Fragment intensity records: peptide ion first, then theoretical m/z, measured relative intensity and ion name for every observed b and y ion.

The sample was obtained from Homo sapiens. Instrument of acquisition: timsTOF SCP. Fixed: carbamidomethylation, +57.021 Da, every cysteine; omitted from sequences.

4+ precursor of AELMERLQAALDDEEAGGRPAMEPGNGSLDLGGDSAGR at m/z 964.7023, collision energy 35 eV
- mz 314.1711 intens 64 b3
- mz 445.2115 intens 41 b4
- mz 480.7409 intens 88 y10++
- mz 521.7711 intens 20 b9++
- mz 562.2580 intens 46 y6
- mz 613.8317 intens 64 b11++
- mz 619.2794 intens 52 y7
- mz 671.3452 intens 8 b12++
- mz 686.8262 intens 71 y15++
- mz 732.3635 intens 33 y8
- mz 793.3799 intens 96 b14++
- mz 847.3904 intens 85 y9
- mz 893.4198 intens 64 b16++
- mz 900.9127 intens 100 y19++
- mz 921.9305 intens 33 b17++
- mz 960.4745 intens 72 y10
- mz 1028.4918 intens 63 b19++
- mz 1071.5033 intens 66 y23++
- mz 1242.5784 intens 38 b23++

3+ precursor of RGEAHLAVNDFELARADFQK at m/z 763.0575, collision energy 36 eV
- mz 368.1985 intens 6 b7++
- mz 417.7327 intens 100 b8++
- mz 422.2398 intens 49 y3
- mz 474.7541 intens 78 b9++
- mz 532.2676 intens 12 b10++
- mz 551.2685 intens 21 b5
- mz 605.8018 intens 67 b11++
- mz 664.3525 intens 39 b6
- mz 735.3896 intens 46 b7
- mz 764.4050 intens 77 y6
- mz 834.4581 intens 36 b8
- mz 835.4421 intens 28 y7
- mz 840.4343 intens 40 b15++
- mz 933.4663 intens 76 b17++
- mz 948.5261 intens 86 y8
- mz 1063.5280 intens 67 b10

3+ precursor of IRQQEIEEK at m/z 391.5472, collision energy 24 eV
- mz 276.1554 intens 77 y2
- mz 328.1797 intens 79 b5++
- mz 388.1953 intens 49 y6++
- mz 398.2510 intens 93 b3
- mz 518.2820 intens 58 y4
- mz 526.3096 intens 70 b4
- mz 530.2751 intens 100 y8++
- mz 655.3522 intens 56 b5

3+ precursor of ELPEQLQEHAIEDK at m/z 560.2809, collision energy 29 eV
- mz 243.1339 intens 26 b2
- mz 262.1397 intens 7 y2
- mz 340.1867 intens 19 b3
- mz 356.6848 intens 35 y6++
- mz 391.1823 intens 25 y3
- mz 485.2354 intens 54 y8++
- mz 504.2664 intens 22 y4
- mz 541.7775 intens 25 y9++
- mz 575.3035 intens 24 y5
- mz 588.2882 intens 33 b10++
- mz 597.2878 intens 25 b5
- mz 605.8068 intens 68 y10++
- mz 670.3281 intens 27 y11++
- mz 712.3624 intens 27 y6
- mz 718.8544 intens 100 y12++
- mz 766.8650 intens 48 b13++
- mz 841.4050 intens 42 y7
- mz 969.4636 intens 23 y8
- mz 1082.5476 intens 26 y9
- mz 1210.6062 intens 12 y10

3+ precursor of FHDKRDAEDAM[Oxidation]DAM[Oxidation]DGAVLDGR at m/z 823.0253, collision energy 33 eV
- mz 347.1674 intens 50 y3
- mz 400.1616 intens 69 b3
- mz 460.2514 intens 71 y4
- mz 557.7493 intens 95 b9++
- mz 559.3198 intens 7 y5
- mz 684.3576 intens 61 b5
- mz 687.3784 intens 14 y7
- mz 802.4053 intens 59 y8
- mz 949.4407 intens 6 y9
- mz 999.4643 intens 33 b8
- mz 1060.9542 intens 100 b19++
- mz 1091.9706 intens 58 y20++
- mz 1118.4677 intens 34 b20++
- mz 1135.5048 intens 18 y11

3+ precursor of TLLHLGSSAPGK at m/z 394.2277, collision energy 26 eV
- mz 204.1343 intens 67 y2
- mz 301.1870 intens 100 y3
- mz 372.2242 intens 55 y4
- mz 427.2299 intens 91 y9++
- mz 459.2562 intens 58 y5
- mz 465.2820 intens 67 b4
- mz 483.7720 intens 60 y10++
- mz 540.3140 intens 10 y11++
- mz 546.2882 intens 50 y6
- mz 578.3661 intens 39 b5
- mz 603.3097 intens 42 y7
- mz 716.3937 intens 39 y8
- mz 722.4196 intens 60 b7
- mz 853.4526 intens 37 y9
- mz 966.5367 intens 23 y10

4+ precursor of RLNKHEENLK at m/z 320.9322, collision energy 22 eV
- mz 270.1924 intens 46 b2
- mz 384.2354 intens 8 b3
- mz 389.7196 intens 43 b6++
- mz 503.2824 intens 29 y4
- mz 512.3303 intens 100 b4
- mz 632.3250 intens 40 y5
- mz 649.3893 intens 42 b5
- mz 769.3839 intens 11 y6

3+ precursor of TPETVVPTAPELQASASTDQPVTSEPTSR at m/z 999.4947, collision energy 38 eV
- mz 429.1980 intens 21 b4
- mz 460.2514 intens 54 y4
- mz 487.2511 intens 55 y9++
- mz 528.2664 intens 66 b5
- mz 551.2804 intens 100 y10++
- mz 589.2940 intens 35 y5
- mz 627.3348 intens 56 b6
- mz 659.3177 intens 52 y12++
- mz 676.3260 intens 62 y6
- mz 724.3876 intens 28 b7
- mz 777.3737 intens 44 y7
- mz 781.8683 intens 43 y15++
- mz 817.3868 intens 33 y16++
- mz 825.4352 intens 43 b8
- mz 876.4421 intens 54 y8
- mz 896.4724 intens 43 b9
- mz 973.4949 intens 51 y9
- mz 993.5251 intens 66 b10
- mz 1051.0059 intens 49 y20++
- mz 1086.5244 intens 55 y21++
- mz 1101.5535 intens 28 y10
- mz 1122.5677 intens 27 b11
- mz 1216.5804 intens 20 y11
- mz 1284.6431 intens 51 y25++
- mz 1363.7103 intens 27 b13
- mz 1404.6602 intens 30 y13
- mz 1434.7474 intens 17 b14
- mz 1475.6973 intens 22 y14

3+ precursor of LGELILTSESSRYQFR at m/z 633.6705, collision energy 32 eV
- mz 300.1554 intens 100 b3
- mz 413.2395 intens 23 b4
- mz 526.3235 intens 5 b5
- mz 630.8020 intens 52 y10++
- mz 639.4076 intens 5 b6
- mz 687.3441 intens 70 y11++
- mz 743.8860 intens 48 y12++
- mz 800.4281 intens 46 y13++
- mz 893.4601 intens 60 y15++

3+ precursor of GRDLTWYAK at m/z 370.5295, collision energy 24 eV
- mz 329.1568 intens 80 b3
- mz 334.6738 intens 40 y5++
- mz 381.2133 intens 70 y3
- mz 442.2408 intens 59 b4
- mz 543.2885 intens 52 b5
- mz 567.2925 intens 100 y4
- mz 668.3402 intens 45 y5
- mz 729.3679 intens 37 b6

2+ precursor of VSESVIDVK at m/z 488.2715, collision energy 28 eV
- mz 246.1812 intens 65 y2
- mz 316.1503 intens 45 b3
- mz 361.2082 intens 63 y3
- mz 474.2922 intens 56 y4
- mz 502.2508 intens 39 b5
- mz 573.3607 intens 34 y5
- mz 615.3348 intens 45 b6
- mz 660.3926 intens 70 y6
- mz 789.4352 intens 63 y7
- mz 876.4673 intens 100 y8

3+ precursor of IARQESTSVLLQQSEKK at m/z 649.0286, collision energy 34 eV
- mz 437.2249 intens 88 b8++
- mz 491.2824 intens 55 y4
- mz 543.3011 intens 58 b10++
- mz 619.3409 intens 100 y5
- mz 685.3628 intens 57 b6
- mz 747.3995 intens 64 y6
- mz 860.4836 intens 35 y7
- mz 873.4424 intens 42 b8
- mz 973.5677 intens 40 y8

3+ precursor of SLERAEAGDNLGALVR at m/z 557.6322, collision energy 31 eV
- mz 314.7107 intens 45 y6++
- mz 387.2714 intens 67 y3
- mz 458.3085 intens 27 y4
- mz 465.2198 intens 25 b9++
- mz 486.2671 intens 3 b4
- mz 515.3300 intens 100 y5
- mz 522.2413 intens 2 b10++
- mz 557.3042 intens 16 b5
- mz 557.7962 intens 24 y11++
- mz 578.7833 intens 21 b11++
- mz 628.4141 intens 31 y6
- mz 686.3468 intens 54 b6
- mz 735.8866 intens 21 y14++
- mz 742.4570 intens 24 y7
- mz 757.3839 intens 14 b7
- mz 792.4286 intens 5 y15++
- mz 814.4053 intens 20 b8
- mz 857.4839 intens 11 y8
- mz 914.5054 intens 16 y9
- mz 929.4323 intens 36 b9
- mz 985.5425 intens 14 y10
- mz 1043.4752 intens 12 b10

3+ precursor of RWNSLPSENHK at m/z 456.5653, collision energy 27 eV
- mz 264.1323 intens 20 y4++
- mz 284.1717 intens 20 y2
- mz 343.1877 intens 18 b2
- mz 356.1747 intens 45 y6++
- mz 398.2146 intens 18 y3
- mz 457.2306 intens 60 b3
- mz 527.2573 intens 21 y4
- mz 544.2626 intens 100 b4
- mz 611.2916 intens 10 b10++
- mz 614.2892 intens 32 y5
- mz 657.3467 intens 65 b5
- mz 711.3420 intens 71 y6
- mz 824.4261 intens 10 y7